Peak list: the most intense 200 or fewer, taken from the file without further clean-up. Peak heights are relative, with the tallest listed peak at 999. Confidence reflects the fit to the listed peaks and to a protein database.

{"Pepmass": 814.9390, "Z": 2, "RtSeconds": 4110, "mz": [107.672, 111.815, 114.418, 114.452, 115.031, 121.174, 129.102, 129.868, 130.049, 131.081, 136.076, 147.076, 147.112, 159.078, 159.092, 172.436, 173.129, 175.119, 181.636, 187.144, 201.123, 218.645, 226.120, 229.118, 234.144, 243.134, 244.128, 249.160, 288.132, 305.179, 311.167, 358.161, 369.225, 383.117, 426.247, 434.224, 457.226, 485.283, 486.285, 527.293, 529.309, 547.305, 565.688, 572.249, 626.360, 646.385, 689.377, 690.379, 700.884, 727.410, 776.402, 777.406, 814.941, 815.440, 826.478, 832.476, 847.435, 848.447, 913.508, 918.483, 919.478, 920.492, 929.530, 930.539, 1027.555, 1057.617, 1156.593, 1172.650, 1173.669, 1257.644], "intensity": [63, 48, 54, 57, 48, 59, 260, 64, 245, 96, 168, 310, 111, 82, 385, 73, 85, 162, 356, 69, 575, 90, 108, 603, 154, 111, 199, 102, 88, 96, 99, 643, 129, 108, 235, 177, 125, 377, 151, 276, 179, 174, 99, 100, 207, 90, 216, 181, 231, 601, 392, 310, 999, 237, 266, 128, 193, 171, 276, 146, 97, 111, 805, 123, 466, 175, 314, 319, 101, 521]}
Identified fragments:
mz,ion
147.112,y1
234.144,y2
305.179,y3
434.224,y4
547.305,y5
832.476,y8
929.530,y9
1057.617,y10
529.309,y10++
1172.650,y11
700.884,y13++
229.118,b2
358.161,b3
457.226,b4
572.249,b5
129.102,y1-H2O
201.123,a2
814.941,precursor++
815.440,precursor++ isotope
930.539,y9 isotope
Suggested sequence: DIEVDKPSVVLEASK, probability 0.99
Calculated monoisotopic mass: 1627.8669 Da
Share of listed intensity explained: 40%
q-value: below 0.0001
Precursor neutral mass: 1627.863 Da

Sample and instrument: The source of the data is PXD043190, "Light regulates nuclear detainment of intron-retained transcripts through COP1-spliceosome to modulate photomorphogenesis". The biological material was derived from Arabidopsis thaliana. Sample details: genotype: DCS1 overexpression (YFP tag); treatment: immunoprecipitation bait DCS1 (YFP tag). Protein cleavage by trypsin. Acquisition details: instrument Orbitrap Fusion, fragmentation HCD.